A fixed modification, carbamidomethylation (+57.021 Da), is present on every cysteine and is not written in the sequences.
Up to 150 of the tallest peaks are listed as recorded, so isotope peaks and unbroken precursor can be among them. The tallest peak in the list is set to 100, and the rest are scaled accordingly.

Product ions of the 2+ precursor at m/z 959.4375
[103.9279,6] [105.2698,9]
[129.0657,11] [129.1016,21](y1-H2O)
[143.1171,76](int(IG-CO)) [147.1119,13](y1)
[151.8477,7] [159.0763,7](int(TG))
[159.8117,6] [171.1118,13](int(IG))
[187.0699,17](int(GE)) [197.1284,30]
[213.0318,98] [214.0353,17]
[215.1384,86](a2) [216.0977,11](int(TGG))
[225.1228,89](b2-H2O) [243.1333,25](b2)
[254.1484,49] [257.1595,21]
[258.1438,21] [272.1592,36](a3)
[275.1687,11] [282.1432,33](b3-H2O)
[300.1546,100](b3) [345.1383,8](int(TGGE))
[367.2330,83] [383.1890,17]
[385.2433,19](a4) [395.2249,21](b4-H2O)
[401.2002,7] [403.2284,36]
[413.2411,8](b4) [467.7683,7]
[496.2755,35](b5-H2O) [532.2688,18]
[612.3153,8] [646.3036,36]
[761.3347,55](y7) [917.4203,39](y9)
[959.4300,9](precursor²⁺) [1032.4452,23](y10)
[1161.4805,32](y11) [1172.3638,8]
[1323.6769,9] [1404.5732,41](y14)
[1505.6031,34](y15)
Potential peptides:
- EIGITGGEEDGVNNEAADK: very high, 99%
Mods: none | Calculated monoisotopic mass: 1916.8599 Da | Precursor error: +0.3 ppm | Explained intensity: 62% | Bonds covered: 9 of 18 | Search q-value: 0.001 | Source protein: Fructose-bisphosphate aldolase (DASC09_045880, A0AAV5QQR6) | Precursor neutral mass: 1916.860 Da

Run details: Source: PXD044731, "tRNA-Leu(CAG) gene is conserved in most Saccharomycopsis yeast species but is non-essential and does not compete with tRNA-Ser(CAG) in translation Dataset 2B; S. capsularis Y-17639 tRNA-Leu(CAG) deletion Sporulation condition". The analysed material came from Saccharomycopsis capsularis. Conditions of this sample: strain: NRRL Y-17639; genotype: tRNA-Leu(CAG) deletion; material: cells; treatment: sporulation condition; medium: YM agar; time: 24 days at 25 °C. Proteins were digested with trypsin. The instrument used was Q Exactive. The peak lists were processed by MaxQuant, which moves fragments of known charge to their 1+ m/z.